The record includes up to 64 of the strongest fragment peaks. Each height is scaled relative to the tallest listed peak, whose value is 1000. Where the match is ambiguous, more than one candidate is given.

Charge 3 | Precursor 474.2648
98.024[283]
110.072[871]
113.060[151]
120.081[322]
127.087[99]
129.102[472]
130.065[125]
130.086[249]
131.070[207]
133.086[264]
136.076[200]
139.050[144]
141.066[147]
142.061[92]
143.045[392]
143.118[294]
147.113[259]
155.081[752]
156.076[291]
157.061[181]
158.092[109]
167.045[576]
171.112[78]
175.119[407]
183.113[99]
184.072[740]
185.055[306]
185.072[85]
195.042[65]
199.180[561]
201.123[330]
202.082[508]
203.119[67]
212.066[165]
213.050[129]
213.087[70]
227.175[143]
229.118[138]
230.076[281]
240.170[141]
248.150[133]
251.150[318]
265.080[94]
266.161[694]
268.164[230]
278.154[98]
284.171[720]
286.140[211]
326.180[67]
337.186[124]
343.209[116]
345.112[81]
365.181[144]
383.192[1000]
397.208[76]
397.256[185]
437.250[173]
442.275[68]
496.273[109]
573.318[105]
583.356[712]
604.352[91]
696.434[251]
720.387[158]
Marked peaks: 147.11 = y1, 284.17 = y2, 397.26 = y3, 583.36 = y5, 696.43 = y6, 230.08 = b2, 129.10 = y1-H2O, 130.09 = y1-NH3, 266.16 = y2-H2O, 212.07 = b2-H2O, 213.05 = b2-NH3, 202.08 = a2, 268.16 = internal PGI, 286.14 = internal GID, 383.19 = internal DPGI, 437.25 = internal SVIH, 496.27 = internal PGIDI, 110.07 = immonium H
Assignment: NDPGIDIISVIHK (99%)
PTMs: none
Chemical formula: C63H105N17O20
Calculated mass: 1419.7722 Da
Precursor error: +0.3 ppm
Species: Priestia megaterium

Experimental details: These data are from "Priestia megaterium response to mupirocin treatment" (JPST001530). The sample under study is from Priestia megaterium NBRC 15308 = ATCC 14581. Experimental condition: strain: NBRC 15308 (ATCC 14581). Digestion: trypsin. Which instrument? Q Exactive.